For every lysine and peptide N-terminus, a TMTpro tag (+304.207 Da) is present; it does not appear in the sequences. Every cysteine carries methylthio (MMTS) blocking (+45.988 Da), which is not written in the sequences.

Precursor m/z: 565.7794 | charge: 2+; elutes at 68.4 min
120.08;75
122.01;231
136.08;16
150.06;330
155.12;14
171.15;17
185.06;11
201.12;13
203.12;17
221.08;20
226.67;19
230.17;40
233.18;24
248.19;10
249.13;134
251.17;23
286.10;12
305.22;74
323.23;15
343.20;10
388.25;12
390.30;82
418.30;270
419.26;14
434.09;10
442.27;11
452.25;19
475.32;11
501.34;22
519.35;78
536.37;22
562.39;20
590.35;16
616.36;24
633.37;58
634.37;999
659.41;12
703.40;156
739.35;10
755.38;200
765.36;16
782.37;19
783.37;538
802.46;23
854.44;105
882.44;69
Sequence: LTDCVVM
Estimated confidence: almost certain, 99%
Precursor mass error: -5.6 ppm
Bonds covered: 6 of 6
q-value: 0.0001
Measured neutral mass: 1129.544 Da
Specificity: one end was not made by the enzyme
Order not shown by the fragments: none
Identified fragments:
634.37 → b3
783.37 → b4
150.06 → y1
418.30 → b1
755.38 → a4
249.13 → y2
854.44 → a5
390.30 → a1
519.35 → b2
305.22 → whole tag
882.44 → b5
616.36 → b3-H2O
501.34 → b2-H2O
765.36 → b4-H2O

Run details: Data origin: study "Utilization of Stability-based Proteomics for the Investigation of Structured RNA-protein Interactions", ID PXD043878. Organism(s): Homo sapiens. The sample: strain: LNCaP; material: nuclear lysate. Enzyme used for proteolysis: trypsin. Fragment spectra were generated by HCD and measured on Orbitrap Exploris 480.